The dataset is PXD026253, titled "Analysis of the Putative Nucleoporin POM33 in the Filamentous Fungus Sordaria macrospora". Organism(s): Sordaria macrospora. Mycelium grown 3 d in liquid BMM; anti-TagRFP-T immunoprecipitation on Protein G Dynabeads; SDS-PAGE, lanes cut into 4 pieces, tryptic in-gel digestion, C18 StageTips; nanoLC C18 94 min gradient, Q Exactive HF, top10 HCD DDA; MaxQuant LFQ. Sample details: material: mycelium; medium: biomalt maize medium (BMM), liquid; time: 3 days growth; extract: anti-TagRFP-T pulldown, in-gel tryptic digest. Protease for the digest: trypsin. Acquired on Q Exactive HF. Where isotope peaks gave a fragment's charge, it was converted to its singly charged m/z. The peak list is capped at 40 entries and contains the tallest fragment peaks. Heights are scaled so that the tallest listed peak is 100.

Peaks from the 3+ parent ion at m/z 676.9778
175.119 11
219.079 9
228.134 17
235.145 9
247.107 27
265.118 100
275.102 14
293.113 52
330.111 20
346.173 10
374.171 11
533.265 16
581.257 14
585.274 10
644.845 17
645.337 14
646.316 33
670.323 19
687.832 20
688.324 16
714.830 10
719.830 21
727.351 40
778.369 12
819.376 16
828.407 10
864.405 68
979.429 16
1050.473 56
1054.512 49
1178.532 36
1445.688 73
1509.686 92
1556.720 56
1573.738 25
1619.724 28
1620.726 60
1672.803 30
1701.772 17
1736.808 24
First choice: EYVQAM[Oxidation]LQADHGHSAAER
Match confidence: high
Competing matches: none
Modifications: oxidation on M6; Elemental formula: C84H129N27O30S; Monoisotopic mass: 2027.9119 Da; Error: -0.2 ppm; Bond coverage: 12 of 17; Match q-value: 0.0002
Fragment ions:
y1 175.119
internal AM[Oxidation] 219.079
internal VQ 228.134
a2 265.118
b2-H2O 275.102
b2 293.113
b3-H2O 374.171
y5 533.265
y11-NH3 2+ 581.257
y12 2+ 646.316
y6 670.323
y13-CH4SO 2+ 687.832
y13 2+ 719.830
y7 727.351
y15 2+ 819.376
y8 864.405
y9 979.429
b9 1050.473
y11 1178.532
y14-CH4SO 1445.688
y14 1509.686
y15-CH4SO 1573.738
y15-H2O 1619.724
y15-NH3 1620.726
y16 1736.808